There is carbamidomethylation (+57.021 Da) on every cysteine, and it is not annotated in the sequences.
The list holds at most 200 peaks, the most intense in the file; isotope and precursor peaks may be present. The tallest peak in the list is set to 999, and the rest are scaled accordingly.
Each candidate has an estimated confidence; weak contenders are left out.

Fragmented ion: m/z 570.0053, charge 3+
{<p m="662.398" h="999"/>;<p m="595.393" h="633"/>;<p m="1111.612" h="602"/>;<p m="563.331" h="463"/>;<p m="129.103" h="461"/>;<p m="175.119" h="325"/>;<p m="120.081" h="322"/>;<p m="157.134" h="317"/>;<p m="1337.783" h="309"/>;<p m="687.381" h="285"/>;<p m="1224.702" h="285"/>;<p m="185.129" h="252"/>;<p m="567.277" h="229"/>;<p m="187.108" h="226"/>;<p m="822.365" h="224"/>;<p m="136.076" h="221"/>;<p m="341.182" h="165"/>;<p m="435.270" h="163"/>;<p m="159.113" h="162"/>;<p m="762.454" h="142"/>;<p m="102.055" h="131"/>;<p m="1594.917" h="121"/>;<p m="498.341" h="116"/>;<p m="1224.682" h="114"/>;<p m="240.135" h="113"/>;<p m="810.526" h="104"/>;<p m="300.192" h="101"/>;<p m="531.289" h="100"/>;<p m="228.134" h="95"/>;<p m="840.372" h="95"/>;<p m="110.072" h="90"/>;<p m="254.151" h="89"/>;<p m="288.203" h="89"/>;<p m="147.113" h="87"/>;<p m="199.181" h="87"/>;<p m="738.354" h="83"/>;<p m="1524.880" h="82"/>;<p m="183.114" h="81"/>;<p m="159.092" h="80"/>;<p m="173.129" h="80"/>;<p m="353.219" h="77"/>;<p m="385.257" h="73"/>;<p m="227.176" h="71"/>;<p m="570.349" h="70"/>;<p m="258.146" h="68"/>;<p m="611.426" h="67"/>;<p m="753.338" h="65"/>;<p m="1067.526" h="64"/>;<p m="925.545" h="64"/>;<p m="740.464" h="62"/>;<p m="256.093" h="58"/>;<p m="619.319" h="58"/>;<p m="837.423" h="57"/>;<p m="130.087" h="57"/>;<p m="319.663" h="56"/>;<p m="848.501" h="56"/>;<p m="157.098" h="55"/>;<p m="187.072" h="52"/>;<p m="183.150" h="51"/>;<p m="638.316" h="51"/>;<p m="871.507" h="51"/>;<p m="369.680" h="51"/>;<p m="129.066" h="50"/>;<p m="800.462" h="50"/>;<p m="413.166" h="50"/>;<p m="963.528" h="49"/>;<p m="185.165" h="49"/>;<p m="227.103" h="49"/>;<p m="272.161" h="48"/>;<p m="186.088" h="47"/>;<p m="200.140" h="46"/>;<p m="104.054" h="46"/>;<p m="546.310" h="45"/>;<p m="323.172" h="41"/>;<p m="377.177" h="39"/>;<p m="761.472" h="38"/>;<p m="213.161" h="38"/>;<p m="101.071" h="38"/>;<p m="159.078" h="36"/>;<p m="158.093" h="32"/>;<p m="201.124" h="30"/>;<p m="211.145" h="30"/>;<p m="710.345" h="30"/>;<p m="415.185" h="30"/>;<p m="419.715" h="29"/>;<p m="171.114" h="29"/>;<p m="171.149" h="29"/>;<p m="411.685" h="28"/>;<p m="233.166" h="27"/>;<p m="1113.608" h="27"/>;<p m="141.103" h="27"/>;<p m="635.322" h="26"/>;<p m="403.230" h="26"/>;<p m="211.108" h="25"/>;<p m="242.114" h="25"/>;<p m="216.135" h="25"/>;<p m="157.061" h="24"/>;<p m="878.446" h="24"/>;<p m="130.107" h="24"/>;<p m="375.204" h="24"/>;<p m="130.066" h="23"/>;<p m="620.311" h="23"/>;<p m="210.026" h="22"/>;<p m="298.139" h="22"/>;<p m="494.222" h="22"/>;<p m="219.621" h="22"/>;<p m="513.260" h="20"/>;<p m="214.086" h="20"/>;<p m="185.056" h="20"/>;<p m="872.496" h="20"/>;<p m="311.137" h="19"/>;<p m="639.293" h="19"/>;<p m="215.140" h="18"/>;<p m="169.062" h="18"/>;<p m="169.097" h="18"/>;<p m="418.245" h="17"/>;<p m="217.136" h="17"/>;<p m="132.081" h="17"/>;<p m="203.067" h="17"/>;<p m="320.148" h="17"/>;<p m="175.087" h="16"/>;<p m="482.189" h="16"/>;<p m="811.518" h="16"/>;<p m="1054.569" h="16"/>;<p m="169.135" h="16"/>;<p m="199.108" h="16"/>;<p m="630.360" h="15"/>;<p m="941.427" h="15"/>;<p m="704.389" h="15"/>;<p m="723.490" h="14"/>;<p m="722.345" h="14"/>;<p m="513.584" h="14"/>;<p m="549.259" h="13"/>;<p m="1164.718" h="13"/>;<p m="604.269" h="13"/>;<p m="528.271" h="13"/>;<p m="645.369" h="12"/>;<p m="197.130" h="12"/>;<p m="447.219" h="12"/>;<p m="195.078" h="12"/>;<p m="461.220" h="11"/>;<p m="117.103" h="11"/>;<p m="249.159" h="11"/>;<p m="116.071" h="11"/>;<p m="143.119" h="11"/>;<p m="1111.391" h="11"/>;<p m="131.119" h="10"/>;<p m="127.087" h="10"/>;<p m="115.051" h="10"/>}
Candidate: IASVLLGEDSKPPLLR 99%
Modifications: none
Calculated monoisotopic mass: 1706.9931 Da
Bonds covered: 13 of 15
Protein match: ARM-like helical domain-containing protein (TB927.1.1670, Q4GZ52)
Observed mass: 1706.994 Da
Residues whose order the peaks leave open: G7-E8, P13-L14
Assigned peaks:
- y1+, 175.119
- y2+, 288.203
- y4+, 498.341
- y5+, 595.393
- y6+, 723.490
- y7+, 810.526
- y8+, 925.545
- y10+, 1111.612
- y11+, 1224.702
- y12+, 1337.783
- y15+, 1594.917
- b2+, 185.129
- b3+, 272.161
- b11+, 1113.608
- y1-NH3+, 158.093
- b3-H2O+, 254.151
- b4-H2O+, 353.219
- a2+, 157.134
- int. ASV-H2O, 240.135
- int. ASV, 258.146
- int. SVL, 300.192
- int. LGED, 415.185
- Imm-E, 102.055

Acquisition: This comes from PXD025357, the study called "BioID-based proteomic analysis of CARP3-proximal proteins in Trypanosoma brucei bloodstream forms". The sample was sourced from Trypanosoma brucei. Recorded for this sample: material: cells; time: bloodstream form. The protease here was trypsin. Measured on Q Exactive. Note that fragments of known charge are reported as if singly charged.